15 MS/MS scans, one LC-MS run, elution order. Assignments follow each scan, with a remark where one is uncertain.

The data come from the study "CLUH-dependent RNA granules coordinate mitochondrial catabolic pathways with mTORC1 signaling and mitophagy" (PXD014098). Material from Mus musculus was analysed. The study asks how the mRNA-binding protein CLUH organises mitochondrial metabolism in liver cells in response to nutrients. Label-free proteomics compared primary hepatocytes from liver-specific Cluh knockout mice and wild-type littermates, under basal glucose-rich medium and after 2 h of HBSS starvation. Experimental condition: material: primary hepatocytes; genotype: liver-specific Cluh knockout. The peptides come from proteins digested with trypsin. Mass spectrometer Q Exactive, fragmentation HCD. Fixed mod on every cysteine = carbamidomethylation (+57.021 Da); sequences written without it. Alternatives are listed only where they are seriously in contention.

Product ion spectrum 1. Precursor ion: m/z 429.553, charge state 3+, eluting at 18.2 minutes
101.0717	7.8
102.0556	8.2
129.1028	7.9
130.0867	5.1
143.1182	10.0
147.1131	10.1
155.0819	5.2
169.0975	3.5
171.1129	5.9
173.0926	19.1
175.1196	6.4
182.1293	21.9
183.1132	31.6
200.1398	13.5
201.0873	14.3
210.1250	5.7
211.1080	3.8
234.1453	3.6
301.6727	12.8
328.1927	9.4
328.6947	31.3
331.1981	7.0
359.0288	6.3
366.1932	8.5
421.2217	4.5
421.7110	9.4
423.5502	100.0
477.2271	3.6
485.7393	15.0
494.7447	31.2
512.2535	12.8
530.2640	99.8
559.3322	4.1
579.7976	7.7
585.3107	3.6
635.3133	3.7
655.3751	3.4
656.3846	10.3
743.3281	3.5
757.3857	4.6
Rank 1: QVAQQ(+0.98)EAERAR (55%); QVAQ(+0.98)QEAERAR (45%)
Protein: Prohibitin 1 (Phb1, P67778); Measured neutral mass: 1285.637 Da
Assignments for the first candidate:
101.0717	7.8 a1
102.0556	8.2 imm. E
129.1028	7.9 ?
130.0867	5.1 ?
143.1182	10.0 internal-VA-28
147.1131	10.1 ?
155.0819	5.2 ?
169.0975	3.5 ?
171.1129	5.9 internal-VA
173.0926	19.1 internal-EA-28
175.1196	6.4 y1
182.1293	21.9 ?
183.1132	31.6 ?
200.1398	13.5 a2
201.0873	14.3 internal-EA
210.1250	5.7 b2-18
211.1080	3.8 b2-17
234.1453	3.6 ?
301.6727	12.8 y5^2+
328.1927	9.4 ?
328.6947	31.3 ?
331.1981	7.0 ?
359.0288	6.3 ?
366.1932	8.5 y6^2+
421.2217	4.5 ?
421.7110	9.4 y7-18^2+
423.5502	100.0 p-18^3+
477.2271	3.6 ?
485.7393	15.0 y8-18^2+
494.7447	31.2 y8^2+
512.2535	12.8 ?
530.2640	99.8 y9^2+
559.3322	4.1 ?
579.7976	7.7 y10^2+
585.3107	3.6 y5-17
635.3133	3.7 ?
655.3751	3.4 ?
656.3846	10.3 ?
743.3281	3.5 ?
757.3857	4.6 ?

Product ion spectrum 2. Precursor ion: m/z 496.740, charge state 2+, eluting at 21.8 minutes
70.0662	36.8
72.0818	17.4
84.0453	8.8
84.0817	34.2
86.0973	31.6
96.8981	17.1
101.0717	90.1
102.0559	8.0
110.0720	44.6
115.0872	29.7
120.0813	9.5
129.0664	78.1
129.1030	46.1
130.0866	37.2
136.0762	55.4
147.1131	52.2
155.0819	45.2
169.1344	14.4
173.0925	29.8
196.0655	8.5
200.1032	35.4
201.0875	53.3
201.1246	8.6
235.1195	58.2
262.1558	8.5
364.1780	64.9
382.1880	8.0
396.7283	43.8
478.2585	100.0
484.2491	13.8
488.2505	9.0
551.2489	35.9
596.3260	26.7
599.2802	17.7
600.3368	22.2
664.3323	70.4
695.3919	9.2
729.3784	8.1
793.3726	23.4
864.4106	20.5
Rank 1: GAAELM(+15.99)QQ(+0.98)K (65%); GAAELM(+15.99)Q(+0.98)QK (35%)
Protein: Betaine--homocysteine S-methyltransferase 1 (Bhmt, O35490); Measured neutral mass: 991.465 Da
Assignments for the first candidate:
70.0662	36.8 ?
72.0818	17.4 ?
84.0453	8.8 imm. E-18
84.0817	34.2 imm. K-17
86.0973	31.6 imm. L/I
96.8981	17.1 ?
101.0717	90.1 a2
102.0559	8.0 imm. E
110.0720	44.6 ?
115.0872	29.7 ?
120.0813	9.5 ?
129.0664	78.1 b2
129.1030	46.1 y1-18
130.0866	37.2 y1-17
136.0762	55.4 ?
147.1131	52.2 y1
155.0819	45.2 ?
169.1344	14.4 ?
173.0925	29.8 ?
196.0655	8.5 ?
200.1032	35.4 b3
201.0875	53.3 ?
201.1246	8.6 ?
235.1195	58.2 ?
262.1558	8.5 ?
364.1780	64.9 ?
382.1880	8.0 ?
396.7283	43.8 ?
478.2585	100.0 ?
484.2491	13.8 ?
488.2505	9.0 ?
551.2489	35.9 y4
596.3260	26.7 ?
599.2802	17.7 ?
600.3368	22.2 y5-64
664.3323	70.4 y5
695.3919	9.2 ?
729.3784	8.1 y6-64
793.3726	23.4 y6
864.4106	20.5 y7

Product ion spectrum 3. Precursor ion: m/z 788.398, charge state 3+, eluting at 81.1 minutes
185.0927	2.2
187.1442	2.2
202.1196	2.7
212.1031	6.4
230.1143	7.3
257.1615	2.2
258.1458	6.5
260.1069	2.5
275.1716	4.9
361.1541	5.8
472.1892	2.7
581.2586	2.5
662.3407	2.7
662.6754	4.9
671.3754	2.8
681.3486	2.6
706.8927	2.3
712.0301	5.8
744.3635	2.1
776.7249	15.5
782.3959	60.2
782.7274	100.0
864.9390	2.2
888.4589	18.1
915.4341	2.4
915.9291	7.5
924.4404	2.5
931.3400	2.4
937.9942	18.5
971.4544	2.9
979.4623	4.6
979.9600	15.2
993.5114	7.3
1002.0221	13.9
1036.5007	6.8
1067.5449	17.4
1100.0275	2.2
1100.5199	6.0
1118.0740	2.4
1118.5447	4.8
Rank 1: QTMQVD(-18.01)EHARPQTTLEQLQK (25%); QTMQVDE(-18.01)HARPQTTLEQLQK (5%)
Measured neutral mass: 2362.172 Da
Assignments for the first candidate:
185.0927	2.2 ?
187.1442	2.2 ?
202.1196	2.7 a2
212.1031	6.4 b2-18
230.1143	7.3 b2
257.1615	2.2 y2-18
258.1458	6.5 y2-17
260.1069	2.5 internal-MQ
275.1716	4.9 y2
361.1541	5.8 b3
472.1892	2.7 b4-17
581.2586	2.5 b10-17^2+
662.3407	2.7 ?
662.6754	4.9 ?
671.3754	2.8 y11^2+
681.3486	2.6 ?
706.8927	2.3 y12^2+
712.0301	5.8 y18^3+
744.3635	2.1 ?
776.7249	15.5 ?
782.3959	60.2 p-18^3+
782.7274	100.0 p-17^3+
864.9390	2.2 ?
888.4589	18.1 y15^2+
915.4341	2.4 b16-18^2+
915.9291	7.5 b16-17^2+
924.4404	2.5 b16^2+
931.3400	2.4 ?
937.9942	18.5 y16^2+
971.4544	2.9 ?
979.4623	4.6 b17-18^2+
979.9600	15.2 b17-17^2+
993.5114	7.3 y17-17^2+
1002.0221	13.9 y17^2+
1036.5007	6.8 b18-17^2+
1067.5449	17.4 y18^2+
1100.0275	2.2 b19-18^2+
1100.5199	6.0 b19-17^2+
1118.0740	2.4 y19^2+
1118.5447	4.8 ?

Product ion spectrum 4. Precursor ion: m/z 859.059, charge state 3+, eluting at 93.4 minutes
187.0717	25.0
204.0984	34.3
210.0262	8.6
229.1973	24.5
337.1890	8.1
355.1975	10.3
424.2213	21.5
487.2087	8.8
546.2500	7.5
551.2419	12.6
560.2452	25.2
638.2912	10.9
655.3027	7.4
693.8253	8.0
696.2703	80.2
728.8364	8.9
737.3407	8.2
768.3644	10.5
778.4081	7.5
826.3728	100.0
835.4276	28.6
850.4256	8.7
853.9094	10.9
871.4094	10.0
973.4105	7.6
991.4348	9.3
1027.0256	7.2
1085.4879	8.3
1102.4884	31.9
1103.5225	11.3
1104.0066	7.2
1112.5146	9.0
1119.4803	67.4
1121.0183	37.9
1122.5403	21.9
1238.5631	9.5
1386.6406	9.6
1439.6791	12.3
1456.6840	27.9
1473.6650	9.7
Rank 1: GTHN(+0.98)GNNPPTQPGLSPNGLNSGQMAN (60%); GTHNGNN(+0.98)PPTQPGLSPNGLNSGQMAN (15%); GTHNGN(+0.98)NPPTQPGLSPNGLNSGQMAN (10%)
Protein: Hepatic sodium/bile acid cotransporter (Slc10a1, O08705); Measured neutral mass: 2574.155 Da
Assignments for the first candidate:
187.0717	25.0 y2-17
204.0984	34.3 y2
210.0262	8.6 ?
229.1973	24.5 ?
337.1890	8.1 ?
355.1975	10.3 internal-PGLS
424.2213	21.5 internal-PPTQ
487.2087	8.8 b10-18^2+
546.2500	7.5 ?
551.2419	12.6 b11-18^2+
560.2452	25.2 b11^2+
638.2912	10.9 ?
655.3027	7.4 ?
693.8253	8.0 b14^2+
696.2703	80.2 b7
728.8364	8.9 ?
737.3407	8.2 b15^2+
768.3644	10.5 ?
778.4081	7.5 ?
826.3728	100.0 ?
835.4276	28.6 ?
850.4256	8.7 ?
853.9094	10.9 ?
871.4094	10.0 ?
973.4105	7.6 b10-18
991.4348	9.3 ?
1027.0256	7.2 ?
1085.4879	8.3 ?
1102.4884	31.9 y11
1103.5225	11.3 ?
1104.0066	7.2 ?
1112.5146	9.0 b23-17^2+
1119.4803	67.4 b11
1121.0183	37.9 b23^2+
1122.5403	21.9 ?
1238.5631	9.5 ?
1386.6406	9.6 b14
1439.6791	12.3 ?
1456.6840	27.9 y15
1473.6650	9.7 b15

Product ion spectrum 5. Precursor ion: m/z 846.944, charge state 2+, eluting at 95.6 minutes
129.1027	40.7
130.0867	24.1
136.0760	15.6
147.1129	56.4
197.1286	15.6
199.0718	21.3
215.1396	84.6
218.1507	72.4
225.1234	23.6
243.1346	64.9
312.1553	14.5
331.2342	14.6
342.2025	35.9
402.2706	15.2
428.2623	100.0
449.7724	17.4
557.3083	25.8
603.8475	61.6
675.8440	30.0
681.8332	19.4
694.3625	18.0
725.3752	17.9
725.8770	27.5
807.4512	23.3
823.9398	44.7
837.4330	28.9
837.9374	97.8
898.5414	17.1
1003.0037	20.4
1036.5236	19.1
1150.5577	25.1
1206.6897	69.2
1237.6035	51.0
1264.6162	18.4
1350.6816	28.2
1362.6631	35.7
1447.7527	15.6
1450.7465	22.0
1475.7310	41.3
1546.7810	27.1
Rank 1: no reliable match
Measured neutral mass: 1691.873 Da

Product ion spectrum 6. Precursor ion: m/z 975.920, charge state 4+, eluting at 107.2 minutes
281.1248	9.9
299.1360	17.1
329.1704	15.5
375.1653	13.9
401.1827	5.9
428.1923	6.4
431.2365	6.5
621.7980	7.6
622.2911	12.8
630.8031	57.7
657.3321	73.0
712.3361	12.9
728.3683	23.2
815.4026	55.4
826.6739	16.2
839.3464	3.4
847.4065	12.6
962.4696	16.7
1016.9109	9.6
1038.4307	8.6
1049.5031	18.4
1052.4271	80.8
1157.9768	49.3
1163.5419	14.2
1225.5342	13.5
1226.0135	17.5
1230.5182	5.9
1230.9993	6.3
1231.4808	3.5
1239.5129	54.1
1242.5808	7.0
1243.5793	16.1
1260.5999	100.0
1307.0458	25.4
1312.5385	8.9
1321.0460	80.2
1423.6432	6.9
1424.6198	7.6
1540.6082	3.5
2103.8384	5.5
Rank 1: VANYQRDGPMCMHDN(+0.98)QGGAPNYYPNSFSAPEQQR (40%); VANYQRDGPMCMHDNQ(+0.98)GGAPNYYPNSFSAPEQQR (40%)
Measured neutral mass: 3899.651 Da
Assignments for the first candidate:
281.1248	9.9 internal-PNS-18
299.1360	17.1 internal-PNS
329.1704	15.5 y5^2+
375.1653	13.9 internal-PNY
401.1827	5.9 ?
428.1923	6.4 ?
431.2365	6.5 y3
621.7980	7.6 y11-18^2+
622.2911	12.8 y11-17^2+
630.8031	57.7 y11^2+
657.3321	73.0 y5
712.3361	12.9 y12^2+
728.3683	23.2 y6
815.4026	55.4 y7
826.6739	16.2 b22^3+
839.3464	3.4 ?
847.4065	12.6 b7
962.4696	16.7 y8
1016.9109	9.6 b18^2+
1038.4307	8.6 ?
1049.5031	18.4 y9
1052.4271	80.8 b19^2+
1157.9768	49.3 b21^2+
1163.5419	14.2 y10
1225.5342	13.5 ?
1226.0135	17.5 ?
1230.5182	5.9 ?
1230.9993	6.3 b22-17^2+
1231.4808	3.5 ?
1239.5129	54.1 b22^2+
1242.5808	7.0 y11-18
1243.5793	16.1 y11-17
1260.5999	100.0 y11
1307.0458	25.4 ?
1312.5385	8.9 ?
1321.0460	80.2 b23^2+
1423.6432	6.9 ?
1424.6198	7.6 ?
1540.6082	3.5 ?
2103.8384	5.5 b19

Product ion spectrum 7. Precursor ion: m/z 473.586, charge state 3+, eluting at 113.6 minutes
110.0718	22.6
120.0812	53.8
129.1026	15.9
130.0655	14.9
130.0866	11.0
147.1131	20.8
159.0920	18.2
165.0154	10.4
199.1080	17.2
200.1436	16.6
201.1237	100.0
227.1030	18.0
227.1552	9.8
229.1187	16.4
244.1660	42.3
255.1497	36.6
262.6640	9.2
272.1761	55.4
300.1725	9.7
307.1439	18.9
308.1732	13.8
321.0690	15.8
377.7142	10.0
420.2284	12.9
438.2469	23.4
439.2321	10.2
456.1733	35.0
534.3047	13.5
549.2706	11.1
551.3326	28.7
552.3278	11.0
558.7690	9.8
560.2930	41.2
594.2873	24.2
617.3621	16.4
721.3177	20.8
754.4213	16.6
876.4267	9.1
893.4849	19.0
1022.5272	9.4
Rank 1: WLPQ(+0.98)NDLLGHPK (50%); WIPQ(+0.98)NDLLGHPK (50%)
Measured neutral mass: 1417.736 Da
Assignments for the first candidate:
110.0718	22.6 imm. H
120.0812	53.8 ?
129.1026	15.9 y1-18
130.0655	14.9 ?
130.0866	11.0 y1-17
147.1131	20.8 y1
159.0920	18.2 imm. W
165.0154	10.4 ?
199.1080	17.2 ?
200.1436	16.6 ?
201.1237	100.0 ?
227.1030	18.0 ?
227.1552	9.8 ?
229.1187	16.4 ?
244.1660	42.3 y2
255.1497	36.6 ?
262.6640	9.2 ?
272.1761	55.4 a2
300.1725	9.7 b2
307.1439	18.9 ?
308.1732	13.8 internal-LGH
321.0690	15.8 ?
377.7142	10.0 ?
420.2284	12.9 ?
438.2469	23.4 y4
439.2321	10.2 ?
456.1733	35.0 internal-PQ(+0.98)ND
534.3047	13.5 y5-17
549.2706	11.1 ?
551.3326	28.7 y5
552.3278	11.0 ?
558.7690	9.8 ?
560.2930	41.2 y10^2+
594.2873	24.2 ?
617.3621	16.4 ?
721.3177	20.8 ?
754.4213	16.6 ?
876.4267	9.1 ?
893.4849	19.0 y8
1022.5272	9.4 y9

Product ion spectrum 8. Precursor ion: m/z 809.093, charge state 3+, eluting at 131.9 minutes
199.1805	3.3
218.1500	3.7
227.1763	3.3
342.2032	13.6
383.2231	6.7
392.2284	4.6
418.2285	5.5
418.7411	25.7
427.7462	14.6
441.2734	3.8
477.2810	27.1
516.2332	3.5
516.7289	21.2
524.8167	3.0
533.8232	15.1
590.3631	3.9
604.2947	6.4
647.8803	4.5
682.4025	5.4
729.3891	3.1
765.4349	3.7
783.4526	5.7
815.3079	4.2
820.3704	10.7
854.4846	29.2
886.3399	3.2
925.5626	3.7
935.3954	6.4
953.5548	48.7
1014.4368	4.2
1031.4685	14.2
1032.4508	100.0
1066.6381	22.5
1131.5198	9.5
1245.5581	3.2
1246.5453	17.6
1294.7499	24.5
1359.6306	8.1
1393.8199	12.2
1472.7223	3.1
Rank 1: RLVGQGATAVLLDVPDSEGEAQ(+0.98)AK (95%)
Elemental formula: C103H173N29O38; Matched intensity: 94%; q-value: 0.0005; Protein: 3-hydroxyacyl-CoA dehydrogenase type-2 (Hsd17b10, A2AFQ2); Measured neutral mass: 2424.257 Da
Assignments:
199.1805	3.3 internal-LL-28
218.1500	3.7 y2
227.1763	3.3 internal-LL
342.2032	13.6 internal-LLD
383.2231	6.7 b8-18^2+
392.2284	4.6 b8^2+
418.2285	5.5 y4
418.7411	25.7 b9-18^2+
427.7462	14.6 b9^2+
441.2734	3.8 internal-VLLD
477.2810	27.1 b10^2+
516.2332	3.5 ?
516.7289	21.2 y10^2+
524.8167	3.0 b11-18^2+
533.8232	15.1 b11^2+
590.3631	3.9 b12^2+
604.2947	6.4 y6
647.8803	4.5 b13^2+
682.4025	5.4 b7
729.3891	3.1 ?
765.4349	3.7 b8-18
783.4526	5.7 b8
815.3079	4.2 ?
820.3704	10.7 y8
854.4846	29.2 b9
886.3399	3.2 ?
925.5626	3.7 a10
935.3954	6.4 y9
953.5548	48.7 b10
1014.4368	4.2 y10-18
1031.4685	14.2 ?
1032.4508	100.0 y10
1066.6381	22.5 b11
1131.5198	9.5 y11
1245.5581	3.2 ?
1246.5453	17.6 y12
1294.7499	24.5 b13
1359.6306	8.1 y13
1393.8199	12.2 b14
1472.7223	3.1 y14

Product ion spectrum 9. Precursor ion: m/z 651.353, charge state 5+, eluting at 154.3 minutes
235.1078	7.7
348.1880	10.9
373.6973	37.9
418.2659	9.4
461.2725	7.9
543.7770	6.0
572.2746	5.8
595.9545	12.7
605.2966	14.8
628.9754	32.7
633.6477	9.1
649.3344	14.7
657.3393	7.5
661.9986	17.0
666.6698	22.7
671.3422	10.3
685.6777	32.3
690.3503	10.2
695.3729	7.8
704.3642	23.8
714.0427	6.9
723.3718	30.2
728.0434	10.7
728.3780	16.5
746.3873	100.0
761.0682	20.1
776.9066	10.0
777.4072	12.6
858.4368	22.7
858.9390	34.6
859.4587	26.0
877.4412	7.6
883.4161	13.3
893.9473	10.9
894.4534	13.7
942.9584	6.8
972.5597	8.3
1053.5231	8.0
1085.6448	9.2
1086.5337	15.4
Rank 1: VAVN(+0.98)GVHLHYQRVGEGEHAILLLPGMLGSGK (55%); VAVNGVHLHYQ(+0.98)RVGEGEHAILLLPGMLGSGK (10%)
Measured neutral mass: 3251.729 Da
Assignments for the first candidate:
235.1078	7.7 ?
348.1880	10.9 y4
373.6973	37.9 y8^2+
418.2659	9.4 ?
461.2725	7.9 y5
543.7770	6.0 ?
572.2746	5.8 ?
595.9545	12.7 ?
605.2966	14.8 ?
628.9754	32.7 ?
633.6477	9.1 ?
649.3344	14.7 y7
657.3393	7.5 ?
661.9986	17.0 b18^3+
666.6698	22.7 ?
671.3422	10.3 ?
685.6777	32.3 b19^3+
690.3503	10.2 ?
695.3729	7.8 ?
704.3642	23.8 ?
714.0427	6.9 ?
723.3718	30.2 b20^3+
728.0434	10.7 ?
728.3780	16.5 y8-18
746.3873	100.0 y8
761.0682	20.1 b21^3+
776.9066	10.0 ?
777.4072	12.6 ?
858.4368	22.7 ?
858.9390	34.6 ?
859.4587	26.0 ?
877.4412	7.6 ?
883.4161	13.3 ?
893.9473	10.9 ?
894.4534	13.7 ?
942.9584	6.8 ?
972.5597	8.3 y10
1053.5231	8.0 ?
1085.6448	9.2 y11
1086.5337	15.4 ?

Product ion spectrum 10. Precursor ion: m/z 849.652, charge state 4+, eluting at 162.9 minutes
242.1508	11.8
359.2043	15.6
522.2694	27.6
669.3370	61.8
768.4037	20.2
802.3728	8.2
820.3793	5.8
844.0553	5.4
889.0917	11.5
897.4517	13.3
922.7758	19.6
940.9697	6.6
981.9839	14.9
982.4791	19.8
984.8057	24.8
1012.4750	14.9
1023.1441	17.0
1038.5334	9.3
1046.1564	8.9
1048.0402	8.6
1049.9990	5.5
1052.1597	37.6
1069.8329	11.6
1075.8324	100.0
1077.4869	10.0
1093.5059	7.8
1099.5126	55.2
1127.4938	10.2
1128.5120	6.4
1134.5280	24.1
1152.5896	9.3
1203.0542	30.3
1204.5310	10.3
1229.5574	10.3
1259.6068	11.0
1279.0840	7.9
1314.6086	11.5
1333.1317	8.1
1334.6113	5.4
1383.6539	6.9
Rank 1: no peptide assigned
Measured neutral mass: 3394.579 Da

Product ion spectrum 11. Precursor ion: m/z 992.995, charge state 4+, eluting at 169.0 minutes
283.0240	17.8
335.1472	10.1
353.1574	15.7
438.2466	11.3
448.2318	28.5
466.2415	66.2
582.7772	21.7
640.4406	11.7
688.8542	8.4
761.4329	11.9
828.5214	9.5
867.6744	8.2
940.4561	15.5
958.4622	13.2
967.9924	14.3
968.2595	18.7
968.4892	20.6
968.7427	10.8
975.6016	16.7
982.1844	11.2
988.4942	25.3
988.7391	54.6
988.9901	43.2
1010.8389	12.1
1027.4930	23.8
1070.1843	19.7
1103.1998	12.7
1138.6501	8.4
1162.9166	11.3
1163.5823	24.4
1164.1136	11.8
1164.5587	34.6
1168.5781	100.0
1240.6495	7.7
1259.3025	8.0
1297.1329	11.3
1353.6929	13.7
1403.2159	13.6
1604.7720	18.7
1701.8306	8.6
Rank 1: HGGTIPVVPTAEFQDRISGASEK(+100.02)DIVHSGLAYTMER (30%)
Measured neutral mass: 3967.951 Da
Assignments:
283.0240	17.8 ?
335.1472	10.1 b4-18
353.1574	15.7 b4
438.2466	11.3 a5
448.2318	28.5 b5-18
466.2415	66.2 b5
582.7772	21.7 y10^2+
640.4406	11.7 ?
688.8542	8.4 y12^2+
761.4329	11.9 b8
828.5214	9.5 ?
867.6744	8.2 ?
940.4561	15.5 y8
958.4622	13.2 ?
967.9924	14.3 ?
968.2595	18.7 ?
968.4892	20.6 ?
968.7427	10.8 ?
975.6016	16.7 ?
982.1844	11.2 ?
988.4942	25.3 p-18^4+
988.7391	54.6 p-17^4+
988.9901	43.2 p-17^4+ iso1
1010.8389	12.1 ?
1027.4930	23.8 y9
1070.1843	19.7 y28^3+
1103.1998	12.7 y29^3+
1138.6501	8.4 ?
1162.9166	11.3 ?
1163.5823	24.4 ?
1164.1136	11.8 ?
1164.5587	34.6 y10
1168.5781	100.0 y31^3+
1240.6495	7.7 ?
1259.3025	8.0 ?
1297.1329	11.3 b24^2+
1353.6929	13.7 b25^2+
1403.2159	13.6 b26^2+
1604.7720	18.7 y28^2+
1701.8306	8.6 y14-18

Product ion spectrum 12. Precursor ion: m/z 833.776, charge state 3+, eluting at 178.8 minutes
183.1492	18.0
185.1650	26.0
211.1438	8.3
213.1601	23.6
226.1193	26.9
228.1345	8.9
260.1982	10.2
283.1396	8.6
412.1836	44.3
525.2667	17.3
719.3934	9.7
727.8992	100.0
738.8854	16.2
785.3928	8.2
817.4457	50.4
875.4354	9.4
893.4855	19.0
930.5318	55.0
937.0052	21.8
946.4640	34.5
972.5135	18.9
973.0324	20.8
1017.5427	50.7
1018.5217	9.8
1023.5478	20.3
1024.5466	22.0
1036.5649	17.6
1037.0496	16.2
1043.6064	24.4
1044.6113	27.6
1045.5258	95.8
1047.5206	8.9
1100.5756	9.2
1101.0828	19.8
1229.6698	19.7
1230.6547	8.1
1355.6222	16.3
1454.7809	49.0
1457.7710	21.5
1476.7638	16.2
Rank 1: no reliable match
Measured neutral mass: 2498.306 Da

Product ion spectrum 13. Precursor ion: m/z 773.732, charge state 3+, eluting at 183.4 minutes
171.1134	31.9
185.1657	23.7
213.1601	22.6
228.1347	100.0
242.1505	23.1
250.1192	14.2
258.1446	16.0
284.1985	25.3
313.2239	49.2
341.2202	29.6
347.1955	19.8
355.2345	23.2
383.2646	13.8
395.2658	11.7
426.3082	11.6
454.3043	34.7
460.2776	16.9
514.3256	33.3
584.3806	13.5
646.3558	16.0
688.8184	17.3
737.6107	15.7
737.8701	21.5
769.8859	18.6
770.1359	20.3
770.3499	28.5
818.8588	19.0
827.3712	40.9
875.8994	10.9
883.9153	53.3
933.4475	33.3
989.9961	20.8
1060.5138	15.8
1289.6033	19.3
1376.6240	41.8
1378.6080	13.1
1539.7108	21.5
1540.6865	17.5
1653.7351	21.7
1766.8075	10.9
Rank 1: VAGLLVLNYSNDYNHWLAT(+27.99)K (90%)
Elemental formula: C107H159N27O31; Matched intensity: 81%; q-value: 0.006; Protein: Carbamoyl-phosphate synthase [ammonia], mitochondrial (Cps1, Q8C196); Measured neutral mass: 2318.174 Da
Assignments:
171.1134	31.9 b2
185.1657	23.7 internal-LV-28
213.1601	22.6 internal-LV
228.1347	100.0 b3
242.1505	23.1 internal-AGL
250.1192	14.2 ?
258.1446	16.0 y2-18
284.1985	25.3 internal-GLL
313.2239	49.2 a4
341.2202	29.6 b4
347.1955	19.8 y3
355.2345	23.2 internal-AGLL
383.2646	13.8 internal-GLLV
395.2658	11.7 ?
426.3082	11.6 a5
454.3043	34.7 b5
460.2776	16.9 y4
514.3256	33.3 ?
584.3806	13.5 ?
646.3558	16.0 y5
688.8184	17.3 y11^2+
737.6107	15.7 ?
737.8701	21.5 ?
769.8859	18.6 ?
770.1359	20.3 ?
770.3499	28.5 y12^2+
818.8588	19.0 y13-17^2+
827.3712	40.9 y13^2+
875.8994	10.9 ?
883.9153	53.3 y14^2+
933.4475	33.3 y15^2+
989.9961	20.8 y16^2+
1060.5138	15.8 y8
1289.6033	19.3 y10
1376.6240	41.8 y11
1378.6080	13.1 ?
1539.7108	21.5 y12
1540.6865	17.5 ?
1653.7351	21.7 y13
1766.8075	10.9 y14

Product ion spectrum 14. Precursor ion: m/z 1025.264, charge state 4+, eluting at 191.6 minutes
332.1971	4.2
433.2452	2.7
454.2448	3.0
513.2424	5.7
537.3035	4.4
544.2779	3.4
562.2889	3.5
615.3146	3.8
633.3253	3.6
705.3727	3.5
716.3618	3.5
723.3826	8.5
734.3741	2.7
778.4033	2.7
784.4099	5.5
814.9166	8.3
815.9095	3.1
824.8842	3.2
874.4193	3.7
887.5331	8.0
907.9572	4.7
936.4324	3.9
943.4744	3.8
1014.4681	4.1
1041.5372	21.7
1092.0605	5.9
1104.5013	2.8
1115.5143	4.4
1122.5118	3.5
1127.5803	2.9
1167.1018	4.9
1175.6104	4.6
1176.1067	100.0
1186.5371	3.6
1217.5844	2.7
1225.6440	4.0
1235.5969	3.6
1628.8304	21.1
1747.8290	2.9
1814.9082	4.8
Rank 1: LFATEATSDWLNANNVPATPVAWPSQEGQ(+0.98)NPSLSSIRK (30%); LFATEATSDWLNANNVPATPVAWPSQ(+0.98)EGQNPSLSSIRK (30%); LFATEATSDWLNANNVPATPVAWPSQEGQN(+0.98)PSLSSIRK (25%)
Protein: Carbamoyl-phosphate synthase [ammonia], mitochondrial (Cps1, Q8C196); Measured neutral mass: 4097.027 Da
Assignments for the first candidate:
332.1971	4.2 b3
433.2452	2.7 b4
454.2448	3.0 internal-PVAW
513.2424	5.7 ?
537.3035	4.4 internal-PATPVA
544.2779	3.4 b5-18
562.2889	3.5 b5
615.3146	3.8 b6-18
633.3253	3.6 b6
705.3727	3.5 ?
716.3618	3.5 b7-18
723.3826	8.5 ?
734.3741	2.7 b7
778.4033	2.7 ?
784.4099	5.5 y22^3+
814.9166	8.3 y15^2+
815.9095	3.1 ?
824.8842	3.2 ?
874.4193	3.7 ?
887.5331	8.0 y8
907.9572	4.7 y16^2+
936.4324	3.9 b9
943.4744	3.8 y17^2+
1014.4681	4.1 ?
1041.5372	21.7 y19^2+
1092.0605	5.9 y20^2+
1104.5013	2.8 b10-18
1115.5143	4.4 ?
1122.5118	3.5 b10
1127.5803	2.9 y21^2+
1167.1018	4.9 y22-18^2+
1175.6104	4.6 ?
1176.1067	100.0 y22^2+
1186.5371	3.6 ?
1217.5844	2.7 b11-18
1225.6440	4.0 y23^2+
1235.5969	3.6 b11
1628.8304	21.1 y15
1747.8290	2.9 b16
1814.9082	4.8 y16

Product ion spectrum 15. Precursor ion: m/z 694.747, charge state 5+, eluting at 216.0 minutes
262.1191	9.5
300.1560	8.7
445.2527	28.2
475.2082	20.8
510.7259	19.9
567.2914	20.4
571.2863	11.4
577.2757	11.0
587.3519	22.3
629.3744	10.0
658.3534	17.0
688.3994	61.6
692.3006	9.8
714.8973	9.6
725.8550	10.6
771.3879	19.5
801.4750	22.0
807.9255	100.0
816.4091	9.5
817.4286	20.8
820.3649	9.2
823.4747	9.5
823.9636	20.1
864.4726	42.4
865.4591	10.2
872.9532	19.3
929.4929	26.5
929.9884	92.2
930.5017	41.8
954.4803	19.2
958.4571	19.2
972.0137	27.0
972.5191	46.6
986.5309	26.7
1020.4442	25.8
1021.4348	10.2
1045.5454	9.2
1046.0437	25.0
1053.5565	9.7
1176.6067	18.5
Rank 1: YRQEN(+0.98)QEAVGGFFSQIGELYVVHHLWAYK (80%); YRQ(+0.98)ENQEAVGGFFSQIGELYVVHHLWAYK (10%); YRQENQ(+0.98)EAVGGFFSQIGELYVVHHLWAYK (5%)
Protein: Protein NipSnap homolog 1 (Nipsnap1, O55125); Measured neutral mass: 3468.699 Da
Assignments for the first candidate:
262.1191	9.5 internal-GGF
300.1560	8.7 internal-EAV
445.2527	28.2 ?
475.2082	20.8 b7^2+
510.7259	19.9 b8^2+
567.2914	20.4 y4
571.2863	11.4 ?
577.2757	11.0 b4
587.3519	22.3 ?
629.3744	10.0 ?
658.3534	17.0 y10^2+
688.3994	61.6 ?
692.3006	9.8 b5
714.8973	9.6 y11^2+
725.8550	10.6 ?
771.3879	19.5 ?
801.4750	22.0 ?
807.9255	100.0 y13^2+
816.4091	9.5 ?
817.4286	20.8 y6
820.3649	9.2 b6
823.4747	9.5 ?
823.9636	20.1 ?
864.4726	42.4 y14^2+
865.4591	10.2 ?
872.9532	19.3 ?
929.4929	26.5 ?
929.9884	92.2 ?
930.5017	41.8 ?
954.4803	19.2 y7
958.4571	19.2 ?
972.0137	27.0 y16^2+
972.5191	46.6 y16^2+ iso1
986.5309	26.7 ?
1020.4442	25.8 b8
1021.4348	10.2 ?
1045.5454	9.2 y17^2+
1046.0437	25.0 ?
1053.5565	9.7 y8
1176.6067	18.5 ?